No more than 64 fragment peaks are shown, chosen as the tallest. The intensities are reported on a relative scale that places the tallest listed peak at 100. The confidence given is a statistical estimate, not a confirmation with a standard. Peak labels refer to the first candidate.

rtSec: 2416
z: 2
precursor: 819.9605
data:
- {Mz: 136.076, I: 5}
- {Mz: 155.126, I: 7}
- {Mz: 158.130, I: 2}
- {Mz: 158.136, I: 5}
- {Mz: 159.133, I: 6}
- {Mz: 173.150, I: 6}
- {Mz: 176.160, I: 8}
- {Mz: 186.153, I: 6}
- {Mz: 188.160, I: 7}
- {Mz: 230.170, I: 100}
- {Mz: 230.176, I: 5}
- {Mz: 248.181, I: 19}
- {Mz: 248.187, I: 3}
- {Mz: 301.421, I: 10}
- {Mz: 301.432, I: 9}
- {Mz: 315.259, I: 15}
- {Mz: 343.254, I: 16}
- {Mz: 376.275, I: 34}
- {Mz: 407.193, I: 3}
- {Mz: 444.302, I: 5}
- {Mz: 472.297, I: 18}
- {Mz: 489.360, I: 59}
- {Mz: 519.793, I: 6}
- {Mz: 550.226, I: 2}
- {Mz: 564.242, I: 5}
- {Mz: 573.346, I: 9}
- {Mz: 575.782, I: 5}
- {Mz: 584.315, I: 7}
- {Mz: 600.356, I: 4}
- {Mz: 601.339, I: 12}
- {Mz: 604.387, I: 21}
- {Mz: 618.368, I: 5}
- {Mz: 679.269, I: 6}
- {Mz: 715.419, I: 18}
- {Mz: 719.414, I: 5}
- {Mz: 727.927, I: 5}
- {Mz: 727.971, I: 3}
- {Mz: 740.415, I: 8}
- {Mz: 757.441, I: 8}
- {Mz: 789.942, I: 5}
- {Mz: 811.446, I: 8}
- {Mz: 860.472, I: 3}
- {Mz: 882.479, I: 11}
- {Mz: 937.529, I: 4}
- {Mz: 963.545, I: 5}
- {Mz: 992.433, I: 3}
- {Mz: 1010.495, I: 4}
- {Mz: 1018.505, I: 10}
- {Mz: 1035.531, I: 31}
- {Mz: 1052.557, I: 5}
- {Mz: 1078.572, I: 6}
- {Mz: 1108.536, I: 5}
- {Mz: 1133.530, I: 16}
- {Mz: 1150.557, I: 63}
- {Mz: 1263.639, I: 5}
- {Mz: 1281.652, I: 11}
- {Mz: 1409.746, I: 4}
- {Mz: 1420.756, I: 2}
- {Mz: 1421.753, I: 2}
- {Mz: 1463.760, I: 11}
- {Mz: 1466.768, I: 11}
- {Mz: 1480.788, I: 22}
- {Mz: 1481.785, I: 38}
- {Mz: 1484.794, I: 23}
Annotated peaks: [(376.275, "y(1)"), (489.360, "y(2)"), (604.387, "y(3)"), (719.414, "y(4)"), (882.479, "y(5)"), (519.793, "y(6)++"), (584.315, "y(7)++"), (343.254, "b(1)"), (472.297, "b(2)"), (601.339, "b(3)"), (757.441, "b(4)"), (1035.531, "b(6)"), (1150.557, "b(7)"), (575.782, "b(7)++"), (1263.639, "b(8)"), (740.415, "b(4)-NH3"), (1018.505, "b(6)-NH3"), (1133.530, "b(7)-NH3"), (315.259, "a(1)"), (444.302, "a(2)"), (573.346, "a(3)"), (811.446, "precursor-NH3++"), (550.226, "RYDD internal"), (564.242, "ERYD internal"), (136.076, "Y immonium"), (230.170, "cleaved tag")]
Top hit: (+229.16)-LEERYDDLK(+229.16)
Confidence: almost certain, 99%
Close rivals: nothing close
Molecular formula: C67[13C]8H121N15[15N]2O23
Error: +2.1 ppm
Explained intensity: 61%
Bond coverage: 8 of 8
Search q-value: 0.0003
Protein: Unconventional myosin-Va (Myo5a, Q99104)
Observed mass: 1637.906 Da
Stretches of unproven order: none

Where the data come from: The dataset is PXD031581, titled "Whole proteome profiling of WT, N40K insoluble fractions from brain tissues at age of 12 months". Sample source (organism): Mus musculus. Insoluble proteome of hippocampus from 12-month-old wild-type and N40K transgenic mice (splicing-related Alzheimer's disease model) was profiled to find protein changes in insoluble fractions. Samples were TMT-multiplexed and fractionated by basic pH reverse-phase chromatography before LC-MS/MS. Recorded for this sample: run type: fraction series; material: hippocampus; time: 12 months of age; extract: RIPA-insoluble fraction (8 M urea, 2% SDS); tmt mix: wild type and N40K transgenic; fraction: 32. The digest was prepared with trypsin. Spectra were acquired by HCD fragmentation; the instrument was Q Exactive HF.